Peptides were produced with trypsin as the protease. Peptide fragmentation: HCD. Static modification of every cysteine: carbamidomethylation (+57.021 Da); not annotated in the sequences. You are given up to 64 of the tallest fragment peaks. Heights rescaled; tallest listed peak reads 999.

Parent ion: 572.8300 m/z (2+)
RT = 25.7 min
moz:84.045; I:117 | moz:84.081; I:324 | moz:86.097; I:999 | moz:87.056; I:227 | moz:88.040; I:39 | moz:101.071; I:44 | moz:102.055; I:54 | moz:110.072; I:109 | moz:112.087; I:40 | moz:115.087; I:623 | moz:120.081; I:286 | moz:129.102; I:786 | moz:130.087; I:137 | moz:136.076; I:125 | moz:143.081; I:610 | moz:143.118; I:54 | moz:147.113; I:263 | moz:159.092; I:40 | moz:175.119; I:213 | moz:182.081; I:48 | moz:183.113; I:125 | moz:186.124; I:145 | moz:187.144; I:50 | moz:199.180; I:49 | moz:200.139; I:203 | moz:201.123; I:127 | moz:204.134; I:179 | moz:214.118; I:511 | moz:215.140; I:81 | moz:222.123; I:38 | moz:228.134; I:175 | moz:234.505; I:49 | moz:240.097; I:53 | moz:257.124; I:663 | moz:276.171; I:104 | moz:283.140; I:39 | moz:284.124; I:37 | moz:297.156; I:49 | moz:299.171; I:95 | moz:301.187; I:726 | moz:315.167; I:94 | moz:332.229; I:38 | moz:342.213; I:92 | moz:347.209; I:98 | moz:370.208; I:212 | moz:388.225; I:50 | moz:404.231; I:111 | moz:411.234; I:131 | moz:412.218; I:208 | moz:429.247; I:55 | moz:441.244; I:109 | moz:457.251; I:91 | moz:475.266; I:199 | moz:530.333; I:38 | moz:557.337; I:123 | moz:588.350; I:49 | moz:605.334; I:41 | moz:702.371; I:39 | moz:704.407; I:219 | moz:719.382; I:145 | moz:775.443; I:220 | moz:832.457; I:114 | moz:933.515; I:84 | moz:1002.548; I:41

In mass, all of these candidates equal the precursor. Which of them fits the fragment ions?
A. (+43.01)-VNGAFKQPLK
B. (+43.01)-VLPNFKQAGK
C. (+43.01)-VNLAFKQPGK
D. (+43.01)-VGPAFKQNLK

C: (+43.01)-VNLAFKQPGK. Matching b and y ions: 3 for A, 3 for B, 12 for C and 3 for D.

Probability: 99%
Marked peaks: 84.05 [imm(Q-17)], 84.08 [imm(K-17)], 86.10 [imm(L/I)], 87.06 [imm(N)], 101.07 [imm(Q)], 115.09 [a_1], 120.08 [imm(F)], 129.10 [y_1-18], 130.09 [y_1-17], 143.08 [b_1], 147.11 [y_1], 186.12 [y_2-18], 200.14 [int NL-28], 204.13 [y_2], 228.13 [int NL], 240.10 [b_2-17], 257.12 [b_2], 276.17 [int FK], 283.14 [int QPG], 299.17 [int NLA], 301.19 [y_3], 342.21 [a_3], 347.21 [int AFK], 370.21 [b_3], 388.23 [y_7(2+)], 404.23 [int FKQ], 411.23 [y_4-18], 412.22 [y_4-17], 429.25 [y_4], 441.24 [b_4], 475.27 [int AFKQ], 557.34 [y_5], 704.41 [y_6], 775.44 [y_7]